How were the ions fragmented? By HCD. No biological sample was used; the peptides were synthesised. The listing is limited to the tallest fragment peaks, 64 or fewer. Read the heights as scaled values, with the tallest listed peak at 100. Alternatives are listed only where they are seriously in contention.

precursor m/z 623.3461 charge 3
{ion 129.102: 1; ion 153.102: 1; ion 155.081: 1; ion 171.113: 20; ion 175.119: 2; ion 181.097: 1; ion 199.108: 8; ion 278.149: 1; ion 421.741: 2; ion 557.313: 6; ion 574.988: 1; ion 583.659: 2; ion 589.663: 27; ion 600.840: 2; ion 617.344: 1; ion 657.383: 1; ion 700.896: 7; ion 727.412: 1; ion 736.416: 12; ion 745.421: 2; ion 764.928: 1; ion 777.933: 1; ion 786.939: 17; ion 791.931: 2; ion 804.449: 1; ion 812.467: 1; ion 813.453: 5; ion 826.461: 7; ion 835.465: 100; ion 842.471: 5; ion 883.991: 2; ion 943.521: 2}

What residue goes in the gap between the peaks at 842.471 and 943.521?
A difference of 101.050 is observed; it matches threonine (T), residue mass 101.048.

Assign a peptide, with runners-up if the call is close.
TPPTASLTRTPPTASLTR
Certainty: 0.99
Lower-ranked matches: none in contention

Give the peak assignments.
y_1 = 175.119, y_7 = 745.421, y_8 = 842.471, y_8(2+) = 421.741, y_9 = 943.521, y_11(2+) = 600.840, y_12(2+) = 657.383, y_13(2+) = 700.896, y_14(2+) = 736.416, y_15(2+) = 786.939, y_16(2+) = 835.465, y_16(3+) = 557.313, y_17(2+) = 883.991, y_17(3+) = 589.663, b_2 = 199.108, y_7-H2O = 727.412, y_15-H2O(2+) = 777.933, y_16-H2O(2+) = 826.461, b_2-H2O = 181.097, b_3-H2O = 278.149, a_2 = 171.113, precursor-H2O(3+) = 617.344